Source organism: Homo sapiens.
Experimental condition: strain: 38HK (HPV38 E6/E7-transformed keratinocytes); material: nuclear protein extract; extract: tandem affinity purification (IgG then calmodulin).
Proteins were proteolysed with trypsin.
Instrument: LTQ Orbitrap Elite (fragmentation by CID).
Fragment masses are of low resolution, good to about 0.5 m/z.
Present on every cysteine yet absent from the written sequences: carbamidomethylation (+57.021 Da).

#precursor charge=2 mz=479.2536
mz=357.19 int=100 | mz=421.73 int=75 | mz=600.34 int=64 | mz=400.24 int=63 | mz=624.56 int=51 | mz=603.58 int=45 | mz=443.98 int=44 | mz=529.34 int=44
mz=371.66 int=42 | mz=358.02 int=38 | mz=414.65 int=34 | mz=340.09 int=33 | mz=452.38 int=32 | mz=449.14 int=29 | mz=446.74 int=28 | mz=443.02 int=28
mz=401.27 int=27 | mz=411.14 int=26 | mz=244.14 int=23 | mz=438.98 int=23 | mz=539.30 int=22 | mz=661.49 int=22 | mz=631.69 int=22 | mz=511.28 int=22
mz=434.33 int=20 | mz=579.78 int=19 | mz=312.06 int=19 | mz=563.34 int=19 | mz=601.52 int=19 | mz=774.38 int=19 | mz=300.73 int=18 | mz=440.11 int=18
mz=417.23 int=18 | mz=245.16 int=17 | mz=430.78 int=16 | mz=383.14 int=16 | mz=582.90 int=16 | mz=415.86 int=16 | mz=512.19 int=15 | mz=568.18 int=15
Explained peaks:
mz,ion
357.19,y3 +LPK
244.14,b2 or y2
Match: KDGDQGLPK
ID confidence: 65%
Precursor neutral mass: 956.493 Da